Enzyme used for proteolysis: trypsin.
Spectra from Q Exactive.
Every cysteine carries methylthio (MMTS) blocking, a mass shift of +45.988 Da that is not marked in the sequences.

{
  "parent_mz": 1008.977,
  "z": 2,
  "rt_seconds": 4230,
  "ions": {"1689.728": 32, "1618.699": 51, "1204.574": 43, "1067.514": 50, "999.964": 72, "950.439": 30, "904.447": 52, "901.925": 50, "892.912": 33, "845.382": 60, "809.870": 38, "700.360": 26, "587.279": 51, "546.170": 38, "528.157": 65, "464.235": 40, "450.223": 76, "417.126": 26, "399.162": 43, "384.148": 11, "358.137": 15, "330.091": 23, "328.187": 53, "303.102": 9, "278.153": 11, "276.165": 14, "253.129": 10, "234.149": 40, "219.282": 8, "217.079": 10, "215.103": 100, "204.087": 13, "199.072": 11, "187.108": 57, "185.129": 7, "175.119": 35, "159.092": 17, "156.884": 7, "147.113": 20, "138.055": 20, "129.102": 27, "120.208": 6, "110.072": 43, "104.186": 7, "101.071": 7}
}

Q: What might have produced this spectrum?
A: DVLAGNDQHYGFLHSESK (high, 99%)

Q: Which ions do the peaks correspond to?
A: b2 (215.103); y4 (450.223); parent-H2O++ (999.964); y15++ (845.382); a2 (187.108); b3 (328.187); y8 (904.447); y5 (587.279); y14 (1618.699); y9 (1067.514); y16++ (901.925); y10 (1204.574); imm(H) (110.072); y2 (234.149); y14++ (809.870); y16-H2O++ (892.912); b9 (950.439); y1-H2O (129.102); y6 (700.360); y1 (147.113); int NDQ (358.137); int LA (185.129); imm(Q) (101.071)

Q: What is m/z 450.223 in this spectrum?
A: m/z 450.223 is y4: the last 4 residues (SESK), charge 1+.